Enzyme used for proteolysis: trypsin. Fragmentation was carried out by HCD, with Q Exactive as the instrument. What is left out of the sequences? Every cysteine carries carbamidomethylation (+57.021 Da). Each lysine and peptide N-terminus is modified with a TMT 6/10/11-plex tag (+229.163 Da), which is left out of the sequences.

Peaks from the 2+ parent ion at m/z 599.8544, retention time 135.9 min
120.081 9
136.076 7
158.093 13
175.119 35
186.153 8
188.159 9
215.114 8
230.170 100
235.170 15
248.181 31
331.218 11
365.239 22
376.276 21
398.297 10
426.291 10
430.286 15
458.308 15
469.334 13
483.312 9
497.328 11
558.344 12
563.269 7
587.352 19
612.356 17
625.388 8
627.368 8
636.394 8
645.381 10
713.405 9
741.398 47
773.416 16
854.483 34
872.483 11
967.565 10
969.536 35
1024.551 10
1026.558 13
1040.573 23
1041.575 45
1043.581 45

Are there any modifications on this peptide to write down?
No, nothing to report.

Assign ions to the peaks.
175.119 (y1+) | 458.308 (y4+) | 587.352 (y5+) | 773.416 (y7+) | 872.483 (y8+) | 426.291 (b2+) | 483.312 (b3+) | 612.356 (b4+) | 741.398 (b5+) | 854.483 (b6+) | 967.565 (b7+) | 158.093 (y1-NH3+) | 215.114 (y2-NH3+) | 398.297 (a2+) | 713.405 (a5+) | 230.170 (whole tag)

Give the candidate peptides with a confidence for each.
PVGEELLGR
How sure: high, 99%

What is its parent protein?
ATP synthase F(1) complex subunit alpha, mitochondrial (ATP5F1A, P25705), residues 141 to 149.

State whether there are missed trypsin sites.
Missed sites: 0.

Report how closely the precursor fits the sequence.
The error is +1.9 ppm relative to the theoretical m/z of 599.8533.

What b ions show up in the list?
b2, b3, b4, b5, b6 and b7.